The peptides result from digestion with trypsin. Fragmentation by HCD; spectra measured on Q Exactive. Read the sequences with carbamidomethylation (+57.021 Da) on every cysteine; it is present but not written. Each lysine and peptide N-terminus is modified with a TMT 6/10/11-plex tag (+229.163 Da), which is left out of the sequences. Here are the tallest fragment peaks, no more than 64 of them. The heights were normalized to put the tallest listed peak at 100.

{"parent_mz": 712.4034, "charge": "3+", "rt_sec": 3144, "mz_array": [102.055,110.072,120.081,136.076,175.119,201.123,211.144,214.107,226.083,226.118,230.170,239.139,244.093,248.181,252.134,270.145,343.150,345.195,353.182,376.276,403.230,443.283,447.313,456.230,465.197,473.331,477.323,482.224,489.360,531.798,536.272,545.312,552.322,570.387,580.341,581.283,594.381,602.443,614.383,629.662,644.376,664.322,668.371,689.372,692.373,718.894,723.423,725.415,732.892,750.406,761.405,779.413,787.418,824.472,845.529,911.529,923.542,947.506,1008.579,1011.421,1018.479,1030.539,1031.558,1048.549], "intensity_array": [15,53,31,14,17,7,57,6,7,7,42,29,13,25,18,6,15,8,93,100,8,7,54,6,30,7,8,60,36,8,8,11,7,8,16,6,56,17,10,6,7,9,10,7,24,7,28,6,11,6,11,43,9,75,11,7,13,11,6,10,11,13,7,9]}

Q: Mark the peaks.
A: [(102.055, "imm(E)"), (120.081, "imm(F)"), (230.170, "intact tag"), (252.134, "int PAT-H2O"), (270.145, "int PAT"), (345.195, "b1"), (376.276, "y1"), (489.360, "y2"), (545.312, "b3"), (602.443, "y3"), (761.405, "b5-H2O"), (779.413, "b5"), (845.529, "y5"), (947.506, "b7"), (1030.539, "b8-H2O"), (1048.549, "b8")]

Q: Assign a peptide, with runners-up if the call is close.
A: DVTFSPATIENELIK (confidence 99%)

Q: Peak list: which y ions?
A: y1, y2, y3 and y5.

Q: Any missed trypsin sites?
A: Zero.